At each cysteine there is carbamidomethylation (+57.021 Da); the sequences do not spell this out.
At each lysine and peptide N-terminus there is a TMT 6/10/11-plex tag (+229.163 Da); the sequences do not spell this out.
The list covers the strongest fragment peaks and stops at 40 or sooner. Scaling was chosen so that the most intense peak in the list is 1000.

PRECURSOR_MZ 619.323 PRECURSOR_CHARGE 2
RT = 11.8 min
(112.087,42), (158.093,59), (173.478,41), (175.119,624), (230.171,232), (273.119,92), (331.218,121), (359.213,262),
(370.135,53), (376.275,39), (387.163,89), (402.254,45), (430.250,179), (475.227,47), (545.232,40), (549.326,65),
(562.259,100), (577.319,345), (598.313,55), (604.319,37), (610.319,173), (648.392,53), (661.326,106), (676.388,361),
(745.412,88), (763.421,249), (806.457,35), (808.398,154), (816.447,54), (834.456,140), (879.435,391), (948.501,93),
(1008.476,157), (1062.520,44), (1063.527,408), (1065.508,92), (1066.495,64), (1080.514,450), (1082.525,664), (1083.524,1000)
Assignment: EAFVSANDR
Confidence in the match: 0.99
Also possible: none
Theoretical neutral mass: 1236.6302 Da | Share of listed intensity explained: 63% | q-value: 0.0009 | Source protein: MIR domain-containing protein (CHLRE_16g665450v5, A0A2K3CTW4) | Protein positions: 29-37 | Protein's organism: Chlamydomonas reinhardtii | Measured neutral mass: 1236.631 Da
Peak annotations:
ion	m/z
immonium R-NH3	112.087
y1-NH3	158.093
y1	175.119
cleaved tag	230.171
y2-NH3	273.119
a1	331.218
b1	359.213
y3-NH3	387.163
a2	402.254
b2	430.250
y4	475.227
y5-NH3	545.232
a3	549.326
y5	562.259
b3	577.319
parent-H2O++	610.319
a4	648.392
y6	661.326
b4	676.388
b5-H2O	745.412
b5	763.421
a6	806.457
y7	808.398
b6-H2O	816.447
b6	834.456
y8	879.435
b7	948.501
b8	1063.527

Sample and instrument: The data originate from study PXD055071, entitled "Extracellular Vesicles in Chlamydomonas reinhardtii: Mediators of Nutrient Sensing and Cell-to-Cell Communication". Organism(s): Chlamydomonas reinhardtii. Conditions of this sample: material: extracellular vesicles from culture medium. Proteolysis was carried out with trypsin. The peptide ions were fragmented by HCD; the mass spectrometer was Orbitrap Fusion.